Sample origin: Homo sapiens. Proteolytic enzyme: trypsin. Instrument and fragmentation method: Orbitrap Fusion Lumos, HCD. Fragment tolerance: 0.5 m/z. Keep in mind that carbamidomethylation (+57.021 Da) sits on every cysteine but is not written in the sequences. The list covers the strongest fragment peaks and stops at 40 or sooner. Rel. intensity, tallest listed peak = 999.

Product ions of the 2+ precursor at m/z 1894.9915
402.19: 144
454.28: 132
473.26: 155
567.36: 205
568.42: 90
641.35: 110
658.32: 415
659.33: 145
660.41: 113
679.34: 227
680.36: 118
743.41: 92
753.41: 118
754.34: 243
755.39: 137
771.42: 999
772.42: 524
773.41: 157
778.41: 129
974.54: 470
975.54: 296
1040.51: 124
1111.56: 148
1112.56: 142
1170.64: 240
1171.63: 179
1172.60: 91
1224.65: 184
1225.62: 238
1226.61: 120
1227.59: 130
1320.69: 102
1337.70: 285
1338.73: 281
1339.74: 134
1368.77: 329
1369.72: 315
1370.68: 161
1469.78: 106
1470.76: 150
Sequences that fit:
#1 AMQAAGQIPATALLPTMTPDGLAVTPTPVPVVGSQMTR | 90%
Modified residues: none | Calculated mass: 3787.9675 Da | Cleavages seen: 14 of 37 | Source protein: Splicing factor U2AF 65 kDa subunit (U2AF2, P26368) | Location: 109-146 | Organism: Homo sapiens | Measured neutral mass: 3787.968 Da | Order not fixed by the main ion series: A1-A4, G6-Q7, P9-T11, P15-V24, P26-T27, P28-V29, P30-V31, G33-R38
Assigned peaks:
  402.19 b4
  473.26 b5
  641.35 b7-NH3
  658.32 b7
  659.33 b7 M+1
  679.34 y6
  680.36 y6 M+1
  743.41 a8
  753.41 b8-H2O
  754.34 b8-NH3
  755.39 b8-NH3 M+1
  771.42 b8
  772.42 b8 M+1
  778.41 y7
  974.54 y9
  975.54 y9 M+1
  1040.51 b11
  1111.56 b12
  1170.64 y11
  1171.63 y11 M+1
  1224.65 b13
  1320.69 b14-NH3
  1337.70 b14
  1338.73 b14 M+1
  1368.77 y13
  1369.72 y13 M+1
  1469.78 y14